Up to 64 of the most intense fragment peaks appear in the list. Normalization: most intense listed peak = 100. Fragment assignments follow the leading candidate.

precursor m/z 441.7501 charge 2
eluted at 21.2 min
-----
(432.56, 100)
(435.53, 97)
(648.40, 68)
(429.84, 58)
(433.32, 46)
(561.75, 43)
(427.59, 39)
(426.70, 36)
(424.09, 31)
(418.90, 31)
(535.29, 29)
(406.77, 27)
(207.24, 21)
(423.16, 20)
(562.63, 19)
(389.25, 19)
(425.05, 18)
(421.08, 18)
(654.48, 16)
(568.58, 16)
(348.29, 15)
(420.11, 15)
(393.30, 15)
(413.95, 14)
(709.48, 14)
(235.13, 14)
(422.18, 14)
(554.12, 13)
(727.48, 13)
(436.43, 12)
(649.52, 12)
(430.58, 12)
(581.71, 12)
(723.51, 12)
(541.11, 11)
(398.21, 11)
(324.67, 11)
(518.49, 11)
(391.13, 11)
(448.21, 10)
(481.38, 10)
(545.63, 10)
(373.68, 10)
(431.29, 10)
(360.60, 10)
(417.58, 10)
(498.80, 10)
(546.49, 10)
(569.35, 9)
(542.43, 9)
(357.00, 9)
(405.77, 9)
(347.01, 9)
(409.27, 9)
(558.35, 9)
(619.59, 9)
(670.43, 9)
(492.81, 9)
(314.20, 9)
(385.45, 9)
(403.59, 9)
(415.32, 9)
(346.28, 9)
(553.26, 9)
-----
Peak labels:
448.21 → y4
535.29 → y5 +S
648.40 → y6 +L
235.13 → b2 +SF
348.29 → b3 +L
207.24 → a2
432.56 → prec-H2O++
649.52 → y6 M+1
Peptide candidates:
  SFLSVHGK[Label:13C(6)15N(2)] | fairly confident
Monoisotopic mass: 881.4851 Da
Matched intensity: 22%
Bonds covered: 3 of 7
Organism: Mus musculus
Stretches of unproven order: S1-F2, V5-K8

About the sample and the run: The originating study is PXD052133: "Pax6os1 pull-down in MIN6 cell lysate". Sampled organism(s): Mus musculus. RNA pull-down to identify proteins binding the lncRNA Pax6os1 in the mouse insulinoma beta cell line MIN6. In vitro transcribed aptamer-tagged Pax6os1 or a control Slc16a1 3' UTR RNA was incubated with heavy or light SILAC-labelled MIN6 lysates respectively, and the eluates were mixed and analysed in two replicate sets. Recorded for this sample: strain: MIN6; material: cell lysate; treatment: RNA pull-down; bait: Pax6os1 (heavy) mixed with Slc16a1 3' UTR control (light). Proteins were proteolysed with trypsin. Peptides were fragmented with CID and the spectra were recorded on Orbitrap Fusion. MS2 resolution: low (0.5 m/z tolerance).